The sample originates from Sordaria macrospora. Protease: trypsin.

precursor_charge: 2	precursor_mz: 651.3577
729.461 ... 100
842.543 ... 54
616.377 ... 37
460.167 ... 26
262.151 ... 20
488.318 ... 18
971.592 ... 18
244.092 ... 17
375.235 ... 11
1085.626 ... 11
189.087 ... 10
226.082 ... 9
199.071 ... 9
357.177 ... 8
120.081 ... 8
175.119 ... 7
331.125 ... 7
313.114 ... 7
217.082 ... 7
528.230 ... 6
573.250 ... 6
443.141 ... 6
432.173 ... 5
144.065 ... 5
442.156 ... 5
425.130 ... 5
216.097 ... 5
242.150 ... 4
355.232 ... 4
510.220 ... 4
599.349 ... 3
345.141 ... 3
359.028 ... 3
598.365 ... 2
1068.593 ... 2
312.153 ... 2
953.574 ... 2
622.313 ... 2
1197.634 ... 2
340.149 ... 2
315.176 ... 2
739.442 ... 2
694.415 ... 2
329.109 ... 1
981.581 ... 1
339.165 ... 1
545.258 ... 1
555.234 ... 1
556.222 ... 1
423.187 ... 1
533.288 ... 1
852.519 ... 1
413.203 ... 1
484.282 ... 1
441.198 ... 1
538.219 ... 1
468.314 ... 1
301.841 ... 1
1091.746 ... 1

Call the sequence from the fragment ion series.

The precursor sits at m/z 651.3577 with charge 2+, so the neutral mass is 1300.701 Da.

Reading the y ions from the C-terminus, with water plus a proton (19.018) as the start:
y1 175.119: +156.101 = R
y2 262.151: +87.032 = S
y3 375.235: +113.084 = L/I
y4 488.318: +113.083 = L/I
y5 616.377: +128.059 = Q
y6 729.461: +113.084 = L/I
y7 842.543: +113.082 = L/I
y8 971.592: +129.049 = E
y9 1085.626: +114.034 = N
Last y ion to MH+: 216.08 = a gap that could be D + T, or E + S

b-ion ladder, read starting at the N-terminus, from a single proton (1.007):
b2 217.082: +216.075 = a gap that could be D + T, or E + S
b3 331.125: +114.043 = N
b4 460.167: +129.042 = E
b5 573.250: +113.083 = L/I

The steps fix [216.075]NELLQLLSR, where a mass stands for residues that they leave open. Read L as L or I.

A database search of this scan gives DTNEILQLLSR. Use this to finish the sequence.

216.075 Da is DT, whose residues add up to 216.075.
Its calculated mass is 1300.699 Da, and the precursor gives 1300.701.

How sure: confident
Peaks accounted for:
- 175.119: y1
- 262.151: y2
- 375.235: y3
- 488.318: y4
- 616.377: y5
- 729.461: y6
- 842.543: y7
- 971.592: y8
- 1085.626: y9
- 217.082: b2
- 331.125: b3
- 460.167: b4
- 573.250: b5
- 598.365: y5-H2O
- 599.349: y5-NH3
- 953.574: y8-H2O
- 1068.593: y9-NH3
- 199.071: b2-H2O
- 313.114: b3-H2O
- 442.156: b4-H2O
- 443.141: b4-NH3
- 555.234: b5-H2O
- 556.222: b5-NH3
- 189.087: a2
- 432.173: a4
- 545.258: a5
- 216.097: int TN
- 226.082: int NE-H2O
- 242.150: int LQ
- 244.092: int NE
- 339.165: int NEI-H2O
- 345.141: int TNE
- 355.232: int ILQ
- 357.177: int NEI
- 468.314: int ILQL